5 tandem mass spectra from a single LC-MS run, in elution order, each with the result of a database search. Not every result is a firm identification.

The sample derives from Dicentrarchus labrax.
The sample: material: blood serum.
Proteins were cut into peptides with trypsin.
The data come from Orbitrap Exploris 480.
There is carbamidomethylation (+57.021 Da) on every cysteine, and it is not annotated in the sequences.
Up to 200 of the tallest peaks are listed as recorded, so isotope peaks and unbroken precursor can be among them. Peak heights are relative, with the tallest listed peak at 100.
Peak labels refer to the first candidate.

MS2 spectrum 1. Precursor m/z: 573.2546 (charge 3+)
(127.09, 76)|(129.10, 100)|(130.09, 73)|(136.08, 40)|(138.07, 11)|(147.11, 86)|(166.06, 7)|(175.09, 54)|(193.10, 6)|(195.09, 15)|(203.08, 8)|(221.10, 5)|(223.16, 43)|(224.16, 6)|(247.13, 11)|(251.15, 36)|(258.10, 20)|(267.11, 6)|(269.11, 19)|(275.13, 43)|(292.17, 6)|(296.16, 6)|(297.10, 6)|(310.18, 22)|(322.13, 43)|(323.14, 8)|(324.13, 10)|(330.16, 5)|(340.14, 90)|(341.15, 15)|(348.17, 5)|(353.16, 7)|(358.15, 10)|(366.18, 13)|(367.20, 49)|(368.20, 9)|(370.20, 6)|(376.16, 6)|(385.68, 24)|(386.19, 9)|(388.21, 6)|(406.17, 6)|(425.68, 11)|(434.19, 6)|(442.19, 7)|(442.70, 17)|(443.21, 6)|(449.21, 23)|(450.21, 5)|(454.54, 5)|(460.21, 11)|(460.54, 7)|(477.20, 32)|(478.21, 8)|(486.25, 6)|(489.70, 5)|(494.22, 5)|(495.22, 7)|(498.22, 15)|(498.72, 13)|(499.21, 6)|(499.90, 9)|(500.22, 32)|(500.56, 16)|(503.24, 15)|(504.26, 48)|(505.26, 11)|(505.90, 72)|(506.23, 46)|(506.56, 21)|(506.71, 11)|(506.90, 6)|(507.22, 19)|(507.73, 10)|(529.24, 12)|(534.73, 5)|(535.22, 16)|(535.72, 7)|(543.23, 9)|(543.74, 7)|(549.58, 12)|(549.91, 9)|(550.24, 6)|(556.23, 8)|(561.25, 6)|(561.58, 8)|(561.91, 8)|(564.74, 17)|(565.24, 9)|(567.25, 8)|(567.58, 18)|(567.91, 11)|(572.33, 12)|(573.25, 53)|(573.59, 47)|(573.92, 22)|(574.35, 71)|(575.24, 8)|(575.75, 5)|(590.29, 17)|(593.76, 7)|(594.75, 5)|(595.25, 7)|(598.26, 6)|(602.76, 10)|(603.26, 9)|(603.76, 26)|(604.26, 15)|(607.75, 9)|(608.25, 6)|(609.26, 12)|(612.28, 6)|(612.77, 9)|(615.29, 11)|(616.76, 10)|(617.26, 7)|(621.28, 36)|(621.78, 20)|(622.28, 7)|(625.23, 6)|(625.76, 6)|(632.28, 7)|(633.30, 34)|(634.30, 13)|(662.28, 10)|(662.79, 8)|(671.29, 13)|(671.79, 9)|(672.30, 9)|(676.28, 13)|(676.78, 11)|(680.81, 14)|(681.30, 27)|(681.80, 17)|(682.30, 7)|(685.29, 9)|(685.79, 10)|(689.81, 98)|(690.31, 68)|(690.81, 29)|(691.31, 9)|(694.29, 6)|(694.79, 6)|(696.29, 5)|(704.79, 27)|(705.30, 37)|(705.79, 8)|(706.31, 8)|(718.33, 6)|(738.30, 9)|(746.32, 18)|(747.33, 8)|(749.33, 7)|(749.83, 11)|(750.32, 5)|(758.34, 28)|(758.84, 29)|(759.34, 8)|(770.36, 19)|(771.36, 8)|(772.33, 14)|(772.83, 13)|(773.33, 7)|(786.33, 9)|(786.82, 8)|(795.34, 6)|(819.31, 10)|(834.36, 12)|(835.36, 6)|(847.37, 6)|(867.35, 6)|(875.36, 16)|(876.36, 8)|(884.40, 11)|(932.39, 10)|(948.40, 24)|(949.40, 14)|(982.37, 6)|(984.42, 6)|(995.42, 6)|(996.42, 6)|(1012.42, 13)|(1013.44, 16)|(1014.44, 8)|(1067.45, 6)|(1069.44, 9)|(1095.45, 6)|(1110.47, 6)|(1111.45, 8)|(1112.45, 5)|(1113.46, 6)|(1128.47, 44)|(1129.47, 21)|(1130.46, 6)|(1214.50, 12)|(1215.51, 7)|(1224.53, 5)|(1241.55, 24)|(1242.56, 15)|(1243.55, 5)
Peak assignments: no ion series assigned
Sequence: unassigned
Measured neutral mass: 1716.742 Da

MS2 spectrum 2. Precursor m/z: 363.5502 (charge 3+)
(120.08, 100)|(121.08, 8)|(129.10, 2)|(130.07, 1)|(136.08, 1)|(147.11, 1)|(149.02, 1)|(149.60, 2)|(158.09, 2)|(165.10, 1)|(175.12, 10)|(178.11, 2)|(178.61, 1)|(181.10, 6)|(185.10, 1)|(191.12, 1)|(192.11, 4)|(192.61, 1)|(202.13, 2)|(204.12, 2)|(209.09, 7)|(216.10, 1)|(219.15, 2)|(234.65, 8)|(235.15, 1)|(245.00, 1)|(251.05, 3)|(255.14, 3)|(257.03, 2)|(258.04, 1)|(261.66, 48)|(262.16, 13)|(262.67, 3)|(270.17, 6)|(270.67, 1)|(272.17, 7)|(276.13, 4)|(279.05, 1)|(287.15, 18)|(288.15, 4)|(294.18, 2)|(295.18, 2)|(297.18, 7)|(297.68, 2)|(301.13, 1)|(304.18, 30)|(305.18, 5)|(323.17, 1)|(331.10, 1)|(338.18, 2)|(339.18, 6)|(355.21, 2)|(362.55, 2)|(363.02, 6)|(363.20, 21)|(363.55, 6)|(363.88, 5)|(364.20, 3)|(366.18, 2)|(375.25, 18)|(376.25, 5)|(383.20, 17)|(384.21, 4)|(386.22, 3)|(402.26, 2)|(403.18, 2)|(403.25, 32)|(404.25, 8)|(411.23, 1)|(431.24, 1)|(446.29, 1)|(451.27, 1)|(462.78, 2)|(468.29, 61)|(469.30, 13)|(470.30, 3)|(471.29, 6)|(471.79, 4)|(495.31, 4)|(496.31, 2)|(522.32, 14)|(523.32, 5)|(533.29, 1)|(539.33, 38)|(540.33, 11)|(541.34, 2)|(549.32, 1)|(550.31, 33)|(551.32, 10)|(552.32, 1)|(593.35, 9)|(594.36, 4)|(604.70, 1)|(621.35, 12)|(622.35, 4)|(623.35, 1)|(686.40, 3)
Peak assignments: no ion series assigned
Sequence: unassigned
Measured neutral mass: 1087.629 Da

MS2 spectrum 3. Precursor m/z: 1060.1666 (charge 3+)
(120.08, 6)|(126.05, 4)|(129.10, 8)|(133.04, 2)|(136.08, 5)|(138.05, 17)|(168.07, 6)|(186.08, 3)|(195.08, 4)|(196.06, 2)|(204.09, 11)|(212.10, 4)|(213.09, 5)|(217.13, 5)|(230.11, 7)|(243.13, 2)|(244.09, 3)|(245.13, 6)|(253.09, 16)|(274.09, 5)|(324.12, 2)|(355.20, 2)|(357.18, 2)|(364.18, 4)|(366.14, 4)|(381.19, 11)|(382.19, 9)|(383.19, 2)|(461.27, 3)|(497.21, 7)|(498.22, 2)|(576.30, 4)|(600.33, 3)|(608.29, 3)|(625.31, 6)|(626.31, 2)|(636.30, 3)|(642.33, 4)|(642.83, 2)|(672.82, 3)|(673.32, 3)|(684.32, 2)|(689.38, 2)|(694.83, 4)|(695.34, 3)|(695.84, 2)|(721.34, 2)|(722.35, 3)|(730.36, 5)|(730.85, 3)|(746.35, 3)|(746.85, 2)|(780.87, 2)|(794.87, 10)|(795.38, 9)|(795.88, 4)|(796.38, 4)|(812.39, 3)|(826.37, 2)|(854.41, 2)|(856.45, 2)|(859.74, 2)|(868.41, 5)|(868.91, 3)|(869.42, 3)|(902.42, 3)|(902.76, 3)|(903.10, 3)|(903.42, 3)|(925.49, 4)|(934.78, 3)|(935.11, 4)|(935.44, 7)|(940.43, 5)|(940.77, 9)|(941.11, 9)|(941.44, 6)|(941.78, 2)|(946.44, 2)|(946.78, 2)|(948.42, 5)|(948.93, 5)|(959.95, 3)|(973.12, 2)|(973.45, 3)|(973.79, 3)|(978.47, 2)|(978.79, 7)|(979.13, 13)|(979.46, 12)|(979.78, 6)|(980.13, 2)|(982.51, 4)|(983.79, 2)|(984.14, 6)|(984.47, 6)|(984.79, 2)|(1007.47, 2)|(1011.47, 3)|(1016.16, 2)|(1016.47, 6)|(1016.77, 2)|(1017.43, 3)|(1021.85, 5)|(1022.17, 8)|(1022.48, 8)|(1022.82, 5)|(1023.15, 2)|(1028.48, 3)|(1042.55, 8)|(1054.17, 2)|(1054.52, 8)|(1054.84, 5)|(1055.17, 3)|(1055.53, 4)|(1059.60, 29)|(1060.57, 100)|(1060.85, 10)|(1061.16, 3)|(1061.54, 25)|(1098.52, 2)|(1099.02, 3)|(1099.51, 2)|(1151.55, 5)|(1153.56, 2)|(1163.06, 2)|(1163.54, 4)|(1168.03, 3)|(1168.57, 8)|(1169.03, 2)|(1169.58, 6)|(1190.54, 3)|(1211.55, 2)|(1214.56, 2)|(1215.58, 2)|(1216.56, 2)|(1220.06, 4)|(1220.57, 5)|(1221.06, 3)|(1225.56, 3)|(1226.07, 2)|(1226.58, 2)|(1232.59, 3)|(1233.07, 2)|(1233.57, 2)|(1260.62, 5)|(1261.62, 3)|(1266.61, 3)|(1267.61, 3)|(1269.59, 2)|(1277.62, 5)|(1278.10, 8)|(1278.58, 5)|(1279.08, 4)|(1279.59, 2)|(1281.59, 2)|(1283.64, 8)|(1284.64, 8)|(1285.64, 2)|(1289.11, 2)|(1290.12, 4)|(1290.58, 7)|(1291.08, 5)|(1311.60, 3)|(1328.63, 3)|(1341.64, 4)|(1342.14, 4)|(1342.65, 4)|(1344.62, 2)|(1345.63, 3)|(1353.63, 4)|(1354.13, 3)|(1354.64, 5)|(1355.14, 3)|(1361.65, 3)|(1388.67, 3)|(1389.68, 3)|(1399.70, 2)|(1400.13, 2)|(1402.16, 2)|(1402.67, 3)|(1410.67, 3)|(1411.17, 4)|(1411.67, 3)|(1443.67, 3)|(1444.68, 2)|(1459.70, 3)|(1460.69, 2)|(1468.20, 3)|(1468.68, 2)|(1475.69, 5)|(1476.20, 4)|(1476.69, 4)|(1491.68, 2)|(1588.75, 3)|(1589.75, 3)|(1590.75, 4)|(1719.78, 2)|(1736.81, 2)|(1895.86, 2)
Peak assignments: no ion series assigned
Sequence: unassigned
Measured neutral mass: 3177.478 Da

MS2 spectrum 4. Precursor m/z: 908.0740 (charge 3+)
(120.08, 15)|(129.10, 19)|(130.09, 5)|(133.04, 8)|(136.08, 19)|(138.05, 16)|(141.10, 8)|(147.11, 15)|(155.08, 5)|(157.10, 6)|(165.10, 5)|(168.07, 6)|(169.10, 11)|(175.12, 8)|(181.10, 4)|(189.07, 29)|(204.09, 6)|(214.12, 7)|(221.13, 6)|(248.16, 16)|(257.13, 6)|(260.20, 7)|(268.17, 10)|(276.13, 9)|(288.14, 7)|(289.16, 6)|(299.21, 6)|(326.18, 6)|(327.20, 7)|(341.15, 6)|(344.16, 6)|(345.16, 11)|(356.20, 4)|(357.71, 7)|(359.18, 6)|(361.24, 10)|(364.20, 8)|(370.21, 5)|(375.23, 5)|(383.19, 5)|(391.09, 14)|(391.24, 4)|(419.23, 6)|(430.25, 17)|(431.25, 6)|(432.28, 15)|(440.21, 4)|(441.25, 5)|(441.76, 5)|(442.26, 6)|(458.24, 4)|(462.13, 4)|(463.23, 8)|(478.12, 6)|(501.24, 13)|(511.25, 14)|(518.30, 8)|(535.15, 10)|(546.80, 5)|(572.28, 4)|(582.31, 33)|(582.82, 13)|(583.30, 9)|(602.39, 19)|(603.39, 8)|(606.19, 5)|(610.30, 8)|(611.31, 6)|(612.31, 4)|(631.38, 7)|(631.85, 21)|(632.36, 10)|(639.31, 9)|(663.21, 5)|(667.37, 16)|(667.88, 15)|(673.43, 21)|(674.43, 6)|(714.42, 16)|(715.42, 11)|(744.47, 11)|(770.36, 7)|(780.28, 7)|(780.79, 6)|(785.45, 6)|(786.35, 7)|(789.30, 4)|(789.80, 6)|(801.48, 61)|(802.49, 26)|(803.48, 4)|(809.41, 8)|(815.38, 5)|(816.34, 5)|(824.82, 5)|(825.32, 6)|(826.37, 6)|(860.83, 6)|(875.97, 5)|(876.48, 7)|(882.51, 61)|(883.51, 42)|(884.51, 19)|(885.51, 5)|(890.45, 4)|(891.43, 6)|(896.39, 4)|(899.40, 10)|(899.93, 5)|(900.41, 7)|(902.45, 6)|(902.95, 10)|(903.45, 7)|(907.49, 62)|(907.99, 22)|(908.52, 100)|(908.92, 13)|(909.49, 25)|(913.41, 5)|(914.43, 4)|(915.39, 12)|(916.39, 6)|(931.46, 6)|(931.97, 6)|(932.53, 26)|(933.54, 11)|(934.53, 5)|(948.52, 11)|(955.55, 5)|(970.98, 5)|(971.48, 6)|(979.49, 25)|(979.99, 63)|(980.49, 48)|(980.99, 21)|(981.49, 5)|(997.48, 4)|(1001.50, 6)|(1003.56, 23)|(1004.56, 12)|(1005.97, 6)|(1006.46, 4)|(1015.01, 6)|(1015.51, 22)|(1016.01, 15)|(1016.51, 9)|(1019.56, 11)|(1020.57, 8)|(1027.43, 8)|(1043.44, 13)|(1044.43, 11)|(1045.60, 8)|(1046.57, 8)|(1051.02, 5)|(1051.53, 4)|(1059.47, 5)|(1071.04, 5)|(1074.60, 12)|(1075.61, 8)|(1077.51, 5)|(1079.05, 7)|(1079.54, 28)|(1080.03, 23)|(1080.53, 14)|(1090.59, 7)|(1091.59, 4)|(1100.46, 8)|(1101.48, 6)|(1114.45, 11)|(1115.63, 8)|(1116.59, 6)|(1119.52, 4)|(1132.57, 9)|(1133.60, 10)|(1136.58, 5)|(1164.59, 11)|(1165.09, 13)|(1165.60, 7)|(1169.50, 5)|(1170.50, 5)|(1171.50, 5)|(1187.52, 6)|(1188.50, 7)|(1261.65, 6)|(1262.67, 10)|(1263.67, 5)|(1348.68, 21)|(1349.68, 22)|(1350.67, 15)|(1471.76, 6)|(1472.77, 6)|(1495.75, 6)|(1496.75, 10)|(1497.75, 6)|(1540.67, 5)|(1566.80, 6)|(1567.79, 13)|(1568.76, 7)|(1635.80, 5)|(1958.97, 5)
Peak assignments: no ion series assigned
Sequence: not identified
Measured neutral mass: 2721.200 Da

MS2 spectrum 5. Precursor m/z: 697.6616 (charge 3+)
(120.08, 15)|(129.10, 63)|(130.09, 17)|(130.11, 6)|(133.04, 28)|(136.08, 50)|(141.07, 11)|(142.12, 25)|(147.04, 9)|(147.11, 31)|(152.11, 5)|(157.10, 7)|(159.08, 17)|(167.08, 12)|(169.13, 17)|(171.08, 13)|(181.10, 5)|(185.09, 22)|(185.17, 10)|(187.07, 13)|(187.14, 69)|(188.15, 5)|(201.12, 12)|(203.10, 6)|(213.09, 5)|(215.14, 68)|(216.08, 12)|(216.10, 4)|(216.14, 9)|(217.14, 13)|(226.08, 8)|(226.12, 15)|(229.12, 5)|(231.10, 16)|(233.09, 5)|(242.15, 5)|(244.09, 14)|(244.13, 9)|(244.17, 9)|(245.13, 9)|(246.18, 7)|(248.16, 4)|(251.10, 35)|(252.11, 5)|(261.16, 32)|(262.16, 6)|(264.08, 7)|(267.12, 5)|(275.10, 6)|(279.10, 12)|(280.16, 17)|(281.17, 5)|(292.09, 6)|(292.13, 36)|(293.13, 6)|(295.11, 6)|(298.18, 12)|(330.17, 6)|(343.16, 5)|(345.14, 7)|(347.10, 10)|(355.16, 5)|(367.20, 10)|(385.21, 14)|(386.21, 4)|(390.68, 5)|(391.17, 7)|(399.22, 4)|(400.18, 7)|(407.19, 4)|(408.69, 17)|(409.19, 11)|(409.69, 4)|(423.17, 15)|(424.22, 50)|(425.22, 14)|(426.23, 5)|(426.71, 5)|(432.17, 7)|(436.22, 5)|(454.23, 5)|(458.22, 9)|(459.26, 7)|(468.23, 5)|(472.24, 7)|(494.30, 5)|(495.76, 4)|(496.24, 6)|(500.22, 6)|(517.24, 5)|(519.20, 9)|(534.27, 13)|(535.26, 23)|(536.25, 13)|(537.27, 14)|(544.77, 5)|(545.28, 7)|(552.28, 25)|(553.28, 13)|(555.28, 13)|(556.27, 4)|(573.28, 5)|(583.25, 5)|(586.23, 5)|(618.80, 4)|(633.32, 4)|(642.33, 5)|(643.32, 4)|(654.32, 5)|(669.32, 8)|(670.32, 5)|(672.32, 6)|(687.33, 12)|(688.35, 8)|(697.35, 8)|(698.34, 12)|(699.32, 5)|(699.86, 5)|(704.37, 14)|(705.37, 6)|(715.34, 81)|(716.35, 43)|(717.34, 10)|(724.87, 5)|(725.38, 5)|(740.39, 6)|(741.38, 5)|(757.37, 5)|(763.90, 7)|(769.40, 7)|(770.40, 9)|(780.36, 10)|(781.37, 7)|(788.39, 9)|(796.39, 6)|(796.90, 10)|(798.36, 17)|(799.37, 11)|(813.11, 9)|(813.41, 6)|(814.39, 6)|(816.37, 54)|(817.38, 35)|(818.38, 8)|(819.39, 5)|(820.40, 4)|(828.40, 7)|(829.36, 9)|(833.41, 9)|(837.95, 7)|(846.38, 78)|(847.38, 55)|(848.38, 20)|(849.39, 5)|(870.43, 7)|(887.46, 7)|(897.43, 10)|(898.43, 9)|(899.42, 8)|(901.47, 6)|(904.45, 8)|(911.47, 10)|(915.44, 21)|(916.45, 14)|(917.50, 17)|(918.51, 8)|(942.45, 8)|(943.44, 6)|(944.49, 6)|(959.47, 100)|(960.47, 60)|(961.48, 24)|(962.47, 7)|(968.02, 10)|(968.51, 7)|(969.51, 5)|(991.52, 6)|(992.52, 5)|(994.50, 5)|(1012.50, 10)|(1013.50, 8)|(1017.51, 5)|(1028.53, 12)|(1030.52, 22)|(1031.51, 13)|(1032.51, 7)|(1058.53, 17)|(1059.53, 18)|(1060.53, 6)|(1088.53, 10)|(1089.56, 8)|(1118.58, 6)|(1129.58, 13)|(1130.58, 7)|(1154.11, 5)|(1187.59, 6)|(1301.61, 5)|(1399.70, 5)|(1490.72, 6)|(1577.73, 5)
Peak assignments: no ion series assigned
Sequence: none found
Measured neutral mass: 2089.963 Da